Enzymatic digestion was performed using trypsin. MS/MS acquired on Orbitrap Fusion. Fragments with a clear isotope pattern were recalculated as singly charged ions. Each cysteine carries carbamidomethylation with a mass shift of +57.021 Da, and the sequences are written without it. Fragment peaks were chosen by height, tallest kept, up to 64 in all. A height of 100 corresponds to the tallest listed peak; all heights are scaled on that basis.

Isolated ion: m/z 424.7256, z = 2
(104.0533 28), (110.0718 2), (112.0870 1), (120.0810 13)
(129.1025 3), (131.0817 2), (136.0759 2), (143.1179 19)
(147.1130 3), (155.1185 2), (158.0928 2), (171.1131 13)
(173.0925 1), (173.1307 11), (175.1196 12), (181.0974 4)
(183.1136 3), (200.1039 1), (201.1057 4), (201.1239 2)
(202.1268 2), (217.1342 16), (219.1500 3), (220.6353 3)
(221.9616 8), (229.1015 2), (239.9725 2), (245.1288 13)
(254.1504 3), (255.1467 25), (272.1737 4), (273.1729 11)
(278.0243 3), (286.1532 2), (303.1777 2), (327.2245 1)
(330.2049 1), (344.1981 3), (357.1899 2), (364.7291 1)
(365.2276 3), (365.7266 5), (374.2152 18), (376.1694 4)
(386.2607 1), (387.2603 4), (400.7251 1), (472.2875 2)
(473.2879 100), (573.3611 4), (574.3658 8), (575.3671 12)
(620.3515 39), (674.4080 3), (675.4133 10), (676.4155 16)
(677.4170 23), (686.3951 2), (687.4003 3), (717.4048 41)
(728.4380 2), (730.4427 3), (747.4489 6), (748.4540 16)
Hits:
1. MPFVAQR (prob. 0.99)
Chemical formula: C38H61N11O9S
Precursor mass error: -0.9 ppm
Stretches of unproven order: none
Ion assignments:
104.0533  imm. M
112.0870  imm. R-NH3
120.0810  imm. F
143.1179  internal-VA-CO
158.0928  y1-NH3
171.1131  internal-VA
175.1196  y1
200.1039  internal-AQ
201.1057  a2
217.1342  internal-PF-CO
229.1015  b2
245.1288  internal-PF
286.1532  y2-NH3
303.1777  y2
344.1981  internal-PFV
357.1899  y3-NH3
374.2152  y3
376.1694  b3
473.2879  y4
620.3515  y5
717.4048  y6